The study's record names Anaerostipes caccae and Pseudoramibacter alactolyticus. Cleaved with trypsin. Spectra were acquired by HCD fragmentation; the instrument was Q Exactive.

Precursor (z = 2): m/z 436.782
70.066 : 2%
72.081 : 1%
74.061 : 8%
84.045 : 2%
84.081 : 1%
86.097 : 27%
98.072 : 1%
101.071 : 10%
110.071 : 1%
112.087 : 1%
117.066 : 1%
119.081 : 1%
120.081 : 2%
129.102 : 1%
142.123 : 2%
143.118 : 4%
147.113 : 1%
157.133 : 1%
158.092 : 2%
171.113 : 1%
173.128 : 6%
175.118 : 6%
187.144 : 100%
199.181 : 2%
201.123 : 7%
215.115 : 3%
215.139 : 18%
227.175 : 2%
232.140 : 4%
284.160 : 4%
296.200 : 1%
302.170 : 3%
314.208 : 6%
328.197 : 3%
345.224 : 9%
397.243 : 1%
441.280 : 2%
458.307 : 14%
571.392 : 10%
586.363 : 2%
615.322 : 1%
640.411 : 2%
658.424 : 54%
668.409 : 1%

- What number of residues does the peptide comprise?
  It has 8 residues.

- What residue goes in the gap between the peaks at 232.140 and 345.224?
  Observed difference: 113.084. Matching residue: leucine or isoleucine (L/I). Residue mass: 113.084.

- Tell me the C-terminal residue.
  Arginine (R)

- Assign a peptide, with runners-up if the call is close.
  TLSLLLGR
Chance of being right: 0.99

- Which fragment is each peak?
  y(1) (175.118), y(2) (232.140), y(3) (345.224), y(4) (458.307), y(5) (571.392), y(6) (658.424), b(2) (215.139), b(3) (302.170), y(1)-NH3 (158.092), y(2)-NH3 (215.115), y(3)-NH3 (328.197), y(4)-NH3 (441.280), y(6)-H2O (640.411), b(3)-H2O (284.160), b(4)-H2O (397.243), a(1) (74.061), a(2) (187.144), int LG-CO (143.118), int LG (171.113), int LS-CO (173.128), int LL-CO (199.181), int LS (201.123), int LL (227.175), int LSL (314.208), imm L/I (86.097), imm R-NH3 (112.087)

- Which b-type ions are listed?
  b2 and b3.

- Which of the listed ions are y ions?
  y1, y2, y3, y4, y5 and y6.

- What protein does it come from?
  ATP synthase subunit alpha (atpA, E6MDW1, Pseudoramibacter alactolyticus), residues 270 to 277.

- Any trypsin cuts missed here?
  No missed cleavages.